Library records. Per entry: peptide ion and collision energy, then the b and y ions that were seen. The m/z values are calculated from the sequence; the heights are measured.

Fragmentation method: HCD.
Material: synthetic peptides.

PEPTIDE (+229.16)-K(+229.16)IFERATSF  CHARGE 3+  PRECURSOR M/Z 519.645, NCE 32
166.0863   999 (y1);
253.1183   300 (y2);
294.2177   430 (b1 2+);
350.7597   170 (b2 2+);
424.2939   160 (b3 2+);
488.8152   350 (b4 2+);
581.3042   370 (y5);
696.4242   210 (b8 2+);
857.4152   400 (y7);
970.4993   350 (y8)

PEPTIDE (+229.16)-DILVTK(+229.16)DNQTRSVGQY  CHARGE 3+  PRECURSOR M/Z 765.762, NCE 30
182.0812   80 (y1);
310.1397   40 (y2);
345.1971   450 (b1);
367.1612   30 (y3);
458.2812   230 (b2);
553.2617   10 (y5);
564.8733   150 (b6 2+);
571.3653   230 (b3);
622.3867   999 (b7 2+);
670.4337   170 (b4);
679.4082   130 (b8 2+);
709.3628   40 (y6);
743.4375   230 (b9 2+);
762.9020   80 (y11 2+);
771.4814   30 (b5);
793.9614   70 (b10 2+);
810.4105   50 (y7);
813.4258   140 (y12 2+);
862.9601   110 (y13 2+);
872.0119   20 (b11 2+);
915.5279   20 (b12 2+);
919.5021   150 (y14 2+);
938.4690   30 (y8);
965.0621   30 (b13 2+);
976.0441   190 (y15 2+);
993.5728   30 (b14 2+);
1052.5120   320 (y9);
1057.6022   20 (b15 2+);
1167.5389   50 (y10)

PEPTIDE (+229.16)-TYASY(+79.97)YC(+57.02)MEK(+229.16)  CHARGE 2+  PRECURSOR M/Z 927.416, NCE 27
331.2179   729 (b1);
376.2757   999 (y1);
494.2812   859 (b2);
505.3183   280 (y2);
565.3184   749 (b3);
636.3588   230 (y3);
652.3503   220 (b4);
796.3895   280 (y4);
895.3800   220 (b5);
959.4528   320 (y5);
1058.4434   150 (b6);
1202.4824   90 (y6);
1218.4740   60 (b7);
1289.5145   310 (y7);
1349.5145   70 (b8);
1360.5516   320 (y8);
1478.5571   170 (b9);
1523.6149   120 (y9)

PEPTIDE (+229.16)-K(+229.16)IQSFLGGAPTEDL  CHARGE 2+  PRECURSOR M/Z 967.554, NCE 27
132.1019   20 (y1);
376.1714   30 (y3);
477.2191   20 (y4);
574.2719   959 (y5);
587.4281   80 (b1);
616.8920   100 (b7 2+);
645.3090   60 (y6);
645.4027   220 (b8 2+);
680.9213   929 (b9 2+);
700.5121   60 (b2);
702.3304   20 (y7);
729.4477   30 (b10 2+);
759.3519   90 (y8);
779.9715   230 (b11 2+);
828.5707   90 (b3);
844.4928   450 (b12 2+);
872.4360   50 (y9);
902.0063   999 (b13 2+);
915.6028   50 (b4);
1062.6711   120 (b5);
1175.7552   220 (b6);
1232.7767   80 (b7);
1289.7982   130 (b8);
1360.8353   599 (b9)

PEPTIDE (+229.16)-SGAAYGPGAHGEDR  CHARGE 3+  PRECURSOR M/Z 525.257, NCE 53
175.1190   370 (y1);
290.1459   190 (y2);
307.1381   80 (y5 2+);
317.2022   110 (b1);
371.1674   20 (y7 2+);
374.2237   370 (b2);
419.1885   20 (y3);
445.2608   999 (b3);
476.2100   260 (y4);
516.2979   579 (b4);
613.2689   60 (y5);
679.3613   90 (b5);
684.3060   20 (y6);
736.3827   100 (b6);
741.3275   70 (y7);
838.3802   10 (y8);
895.4017   10 (y9)

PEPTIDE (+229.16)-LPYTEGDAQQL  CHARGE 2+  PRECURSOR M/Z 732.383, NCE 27
132.1019   40 (y1);
260.1605   519 (y2);
343.2543   539 (b1);
388.2191   120 (y3);
440.3070   50 (b2);
603.3704   549 (b3);
631.3046   40 (y6);
704.4180   999 (b4);
833.4606   490 (b5);
890.4821   200 (b6);
1005.5090   879 (b7);
1076.5461   889 (b8);
1121.5110   40 (y10);
1204.6047   959 (b9)

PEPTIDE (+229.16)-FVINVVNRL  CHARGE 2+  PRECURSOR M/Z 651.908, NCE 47
132.1019   10 (y1);
288.2030   110 (y2);
377.2386   889 (b1);
402.2459   80 (y3);
476.3070   839 (b2);
501.3144   90 (y4);
589.3911   569 (b3);
600.3828   70 (y5);
703.4340   999 (b4);
714.4257   190 (y6);
802.5024   180 (b5);
827.5098   90 (y7);
901.5709   20 (b6);
926.5782   90 (y8)

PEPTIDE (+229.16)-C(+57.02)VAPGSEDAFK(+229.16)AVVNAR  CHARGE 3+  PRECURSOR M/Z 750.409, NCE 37
175.1190   250 (y1);
246.1561   40 (y2);
360.1990   70 (y3);
390.2009   470 (b1);
459.2674   80 (y4);
489.2693   430 (b2);
493.8191   50 (y7 2+);
558.3358   80 (y5);
560.3064   749 (b3);
567.3533   70 (y8 2+);
602.8718   999 (y9 2+);
629.3729   160 (y6);
657.3591   20 (b4);
660.3853   130 (y10 2+);
714.3806   60 (b5);
724.9066   10 (y11 2+);
768.4226   40 (y12 2+);
796.9333   90 (y13 2+);
801.4127   40 (b6);
810.9265   160 (b11 2+);
845.4597   579 (y14 2+);
846.4450   250 (b12 2+);
880.9783   230 (y15 2+);
895.9792   130 (b13 2+);
930.5125   120 (y16 2+);
945.5134   40 (b14 2+);
986.6309   30 (y7);
1002.5349   60 (b15 2+);
1038.0535   60 (b16 2+);
1045.4822   170 (b8);
1116.5193   20 (b9);
1133.6992   10 (y8);
1204.7363   30 (y9);
1319.7633   10 (y10);
1592.8594   10 (y13);
1689.9121   30 (y14)

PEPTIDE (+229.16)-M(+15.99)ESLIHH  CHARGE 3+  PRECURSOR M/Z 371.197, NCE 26
156.0768   999 (y1);
203.6135   90 (y3 2+);
293.1357   450 (y2);
377.2056   619 (b1);
406.2197   619 (y3);
506.2482   549 (b2);
519.3038   400 (y4);
593.2802   629 (b3);
606.3358   110 (y5);
706.3643   240 (b4)

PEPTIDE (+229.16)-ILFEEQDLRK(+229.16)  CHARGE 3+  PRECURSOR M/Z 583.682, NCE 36
266.6920   20 (y2 2+);
323.2341   999 (y3 2+);
343.2543   130 (b1);
376.2757   140 (y1);
380.7476   20 (y4 2+);
444.7769   130 (y5 2+);
456.3383   130 (b2);
509.2982   100 (y6 2+);
573.8195   20 (y7 2+);
603.4067   110 (b3);
645.4609   20 (y3);
647.3536   70 (y8 2+);
687.3849   20 (b9 2+);
703.8957   200 (y9 2+);
732.4493   170 (b4);
861.4919   120 (b5);
989.5505   30 (b6);
1104.5775   340 (b7);
1146.6316   20 (y7);
1293.7001   20 (y8)

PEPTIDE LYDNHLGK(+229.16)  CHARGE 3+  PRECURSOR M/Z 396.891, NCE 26
277.1547   30 (b2);
322.1454   20 (b5 2+);
342.2237   240 (y4 2+);
376.2757   80 (y1);
399.2452   200 (y5 2+);
433.2972   849 (y2);
456.7587   519 (y6 2+);
538.2903   999 (y7 2+);
546.3813   400 (y3);
643.2834   120 (b5);
683.4402   30 (y4)

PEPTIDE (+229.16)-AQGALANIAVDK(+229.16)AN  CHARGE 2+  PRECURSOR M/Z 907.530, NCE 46
133.0608   20 (y1);
301.2073   969 (b1);
429.2659   599 (b2);
486.2874   709 (b3);
557.3245   999 (b4);
561.3558   380 (y3);
670.4086   450 (b5);
676.3827   100 (y4);
741.4457   320 (b6);
775.4511   50 (y5);
846.4882   60 (y6);
855.4886   460 (b7);
959.5723   20 (y7);
968.5726   100 (b8);
1039.6097   60 (b9);
1073.6152   10 (y8);
1253.7051   20 (b11)

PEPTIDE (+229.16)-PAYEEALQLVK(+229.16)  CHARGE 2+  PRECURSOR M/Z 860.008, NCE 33
376.2757   999 (y1);
398.2601   320 (b2);
475.3441   320 (y2);
561.3234   220 (b3);
588.4282   260 (y3);
690.3660   240 (b4);
716.4868   210 (y4);
819.4086   330 (b5);
829.5709   160 (y5);
890.4457   310 (b6);
900.6080   200 (y6);
1003.5298   240 (b7);
1029.6505   150 (y7);
1131.5884   240 (b8);
1158.6931   120 (y8);
1244.6724   180 (b9);
1321.7565   100 (y9);
1343.7408   170 (b10);
1392.7936   40 (y10)

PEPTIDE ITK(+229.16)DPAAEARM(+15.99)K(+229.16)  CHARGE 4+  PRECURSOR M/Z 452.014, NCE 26
215.1390   70 (b2);
344.2156   290 (b4 2+);
373.5445   360 (y8 3+);
375.7283   60 (y4 2+);
376.2757   20 (y1);
392.7419   40 (b5 2+);
411.8868   20 (y9 3+);
428.2605   30 (b6 2+);
440.2496   30 (y5 2+);
475.7682   250 (y6 2+);
511.2867   160 (y7 2+);
530.9728   380 (y10 3+);
559.8131   999 (y8 2+);
564.6553   360 (y11 3+);
572.3969   30 (b3);
617.3266   130 (y9 2+);
687.4238   160 (b4)